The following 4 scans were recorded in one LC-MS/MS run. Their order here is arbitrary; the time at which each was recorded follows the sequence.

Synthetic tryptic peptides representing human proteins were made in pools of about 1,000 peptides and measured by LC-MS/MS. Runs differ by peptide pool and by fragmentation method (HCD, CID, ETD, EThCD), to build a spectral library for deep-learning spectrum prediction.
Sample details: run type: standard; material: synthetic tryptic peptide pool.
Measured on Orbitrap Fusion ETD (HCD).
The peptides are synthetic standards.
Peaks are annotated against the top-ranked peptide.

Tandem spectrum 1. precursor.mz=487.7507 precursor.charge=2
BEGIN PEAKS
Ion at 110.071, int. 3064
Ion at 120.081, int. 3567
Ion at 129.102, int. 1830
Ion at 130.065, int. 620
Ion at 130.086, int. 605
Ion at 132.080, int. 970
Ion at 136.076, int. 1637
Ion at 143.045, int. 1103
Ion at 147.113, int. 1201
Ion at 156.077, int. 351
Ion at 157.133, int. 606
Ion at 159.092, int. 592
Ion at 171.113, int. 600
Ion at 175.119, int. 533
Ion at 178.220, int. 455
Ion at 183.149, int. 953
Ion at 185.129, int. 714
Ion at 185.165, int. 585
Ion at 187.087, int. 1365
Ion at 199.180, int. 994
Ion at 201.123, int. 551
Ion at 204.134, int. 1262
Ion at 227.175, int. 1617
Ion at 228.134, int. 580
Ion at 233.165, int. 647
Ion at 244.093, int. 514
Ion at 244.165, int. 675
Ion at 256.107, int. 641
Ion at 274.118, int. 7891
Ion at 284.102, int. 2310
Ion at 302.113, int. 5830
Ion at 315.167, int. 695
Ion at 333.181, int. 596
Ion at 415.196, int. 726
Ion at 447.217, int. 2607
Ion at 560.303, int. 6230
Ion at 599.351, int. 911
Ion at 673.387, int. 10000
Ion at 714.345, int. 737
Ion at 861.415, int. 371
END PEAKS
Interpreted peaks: 673.387 -> y6; 274.118 -> a2; 560.303 -> y5; 302.113 -> b2; 447.217 -> y4; 284.102 -> b2-18; 129.102 -> y1-18; 227.175 -> int. LL; 204.134 -> y2; 147.113 -> y1; 199.180 -> int. LL-28; 415.196 -> b3; 315.167 -> y3-18; 130.086 -> y1-17; 159.092 -> immonium W; 228.134 -> int. LN; 244.093 -> int. NE
Putative IDs:
1) DWLLNEGK (0.99)
tR = 37.0 min

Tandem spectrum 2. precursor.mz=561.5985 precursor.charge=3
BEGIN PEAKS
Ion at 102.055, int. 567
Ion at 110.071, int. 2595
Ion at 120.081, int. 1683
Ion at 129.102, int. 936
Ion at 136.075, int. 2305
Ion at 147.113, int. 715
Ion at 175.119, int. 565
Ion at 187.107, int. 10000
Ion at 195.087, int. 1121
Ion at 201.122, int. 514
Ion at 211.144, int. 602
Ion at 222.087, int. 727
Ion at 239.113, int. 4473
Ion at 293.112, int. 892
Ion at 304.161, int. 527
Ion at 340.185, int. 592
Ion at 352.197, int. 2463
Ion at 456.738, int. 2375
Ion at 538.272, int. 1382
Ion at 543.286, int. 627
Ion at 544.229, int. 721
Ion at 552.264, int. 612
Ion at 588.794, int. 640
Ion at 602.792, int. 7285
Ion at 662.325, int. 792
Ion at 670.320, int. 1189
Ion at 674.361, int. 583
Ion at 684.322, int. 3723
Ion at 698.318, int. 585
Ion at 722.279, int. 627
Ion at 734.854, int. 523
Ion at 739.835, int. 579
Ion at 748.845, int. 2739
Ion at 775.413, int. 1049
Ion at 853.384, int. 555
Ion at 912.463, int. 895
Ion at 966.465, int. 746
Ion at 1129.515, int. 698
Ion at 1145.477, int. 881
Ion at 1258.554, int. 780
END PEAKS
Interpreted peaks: 187.107 -> y2; 602.792 -> b9^2; 239.113 -> b2; 684.322 -> b10^2; 748.845 -> b11^2; 110.071 -> immonium H; 352.197 -> b3; 456.738 -> b7^2; 136.075 -> immonium Y; 120.081 -> immonium F; 538.272 -> b8^2; 775.413 -> b6; 912.463 -> b7; 293.112 -> int. YE; 662.325 -> b5; 739.835 -> b11-18^2; 102.055 -> immonium E
Putative IDs:
1) THLYFLHYEYEPA (0.99)
tR = 38.7 min

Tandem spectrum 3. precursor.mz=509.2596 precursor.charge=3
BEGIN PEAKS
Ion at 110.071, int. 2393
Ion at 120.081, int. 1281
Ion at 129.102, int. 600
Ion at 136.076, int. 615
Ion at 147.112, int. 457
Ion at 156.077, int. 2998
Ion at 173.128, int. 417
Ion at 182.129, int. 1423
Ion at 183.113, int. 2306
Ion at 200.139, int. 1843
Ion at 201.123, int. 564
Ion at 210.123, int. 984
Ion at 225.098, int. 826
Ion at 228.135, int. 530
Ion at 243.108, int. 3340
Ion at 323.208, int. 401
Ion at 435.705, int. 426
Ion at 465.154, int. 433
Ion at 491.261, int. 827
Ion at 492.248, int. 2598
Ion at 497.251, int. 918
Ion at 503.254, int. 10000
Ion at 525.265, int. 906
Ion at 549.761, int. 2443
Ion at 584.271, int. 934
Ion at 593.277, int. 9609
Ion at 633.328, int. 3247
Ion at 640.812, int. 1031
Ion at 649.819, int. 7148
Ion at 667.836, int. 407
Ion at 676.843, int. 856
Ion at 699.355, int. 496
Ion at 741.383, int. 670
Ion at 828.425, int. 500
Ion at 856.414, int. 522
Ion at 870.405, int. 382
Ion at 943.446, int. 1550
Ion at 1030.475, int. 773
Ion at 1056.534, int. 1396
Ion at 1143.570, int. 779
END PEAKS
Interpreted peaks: 503.254 -> parent-18^3; 593.277 -> y10^2; 649.819 -> y11^2; 243.108 -> y2; 633.328 -> b11-18^2; 156.077 -> y1; 492.248 -> y8^2; 549.761 -> y9^2; 110.071 -> immonium H; 183.113 -> int. LS-18; 200.139 -> a2; 640.812 -> y11-18^2; 210.123 -> b2-18; 584.271 -> y10-18^2; 525.265 -> b5-18; 676.843 -> b12-18^2; 225.098 -> y2-18; 201.123 -> int. LS; 228.135 -> b2; 699.355 -> y12^2; 435.705 -> y7^2; 173.128 -> int. LS-28; 323.208 -> b3-18; 870.405 -> y7
Putative IDs:
1) QVLSDLQRDLDSH (0.99)
tR = 36.0 min

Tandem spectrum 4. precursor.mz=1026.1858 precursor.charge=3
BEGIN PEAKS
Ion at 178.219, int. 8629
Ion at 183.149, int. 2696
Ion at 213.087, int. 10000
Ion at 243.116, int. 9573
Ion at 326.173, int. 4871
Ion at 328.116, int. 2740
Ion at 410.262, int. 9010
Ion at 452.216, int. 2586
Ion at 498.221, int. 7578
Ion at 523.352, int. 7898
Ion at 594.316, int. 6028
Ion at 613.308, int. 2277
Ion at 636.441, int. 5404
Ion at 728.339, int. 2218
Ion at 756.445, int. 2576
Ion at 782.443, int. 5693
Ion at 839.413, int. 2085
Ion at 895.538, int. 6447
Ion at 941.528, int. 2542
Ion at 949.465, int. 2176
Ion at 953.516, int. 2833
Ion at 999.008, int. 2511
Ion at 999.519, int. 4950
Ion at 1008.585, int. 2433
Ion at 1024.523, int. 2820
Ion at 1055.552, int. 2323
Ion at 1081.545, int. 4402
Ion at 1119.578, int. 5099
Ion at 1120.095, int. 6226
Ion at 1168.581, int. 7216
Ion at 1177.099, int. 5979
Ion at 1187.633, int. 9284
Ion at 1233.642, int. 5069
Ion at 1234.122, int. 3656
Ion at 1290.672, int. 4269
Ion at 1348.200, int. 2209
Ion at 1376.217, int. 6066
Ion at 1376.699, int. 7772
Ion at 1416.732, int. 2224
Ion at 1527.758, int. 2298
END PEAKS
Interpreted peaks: 213.087 -> b2; 1376.699 -> y25^2 13C; 498.221 -> b5; 1168.581 -> y10; 1120.095 -> y20^2 13C; 1376.217 -> y25^2; 1177.099 -> y21^2; 1119.578 -> y20^2; 1233.642 -> y22^2; 999.519 -> y18^2 13C; 326.173 -> b3; 1081.545 -> y9; 1290.672 -> b12-18; 1024.523 -> y8; 999.008 -> y18^2; 1055.552 -> y19^2; 613.308 -> y4; 728.339 -> y5; 949.465 -> y17^2; 839.413 -> b8
Putative IDs:
1) PDIGDLLDQLVEEITGSLSGPAKDFYQR (0.99)
tR = 59.9 min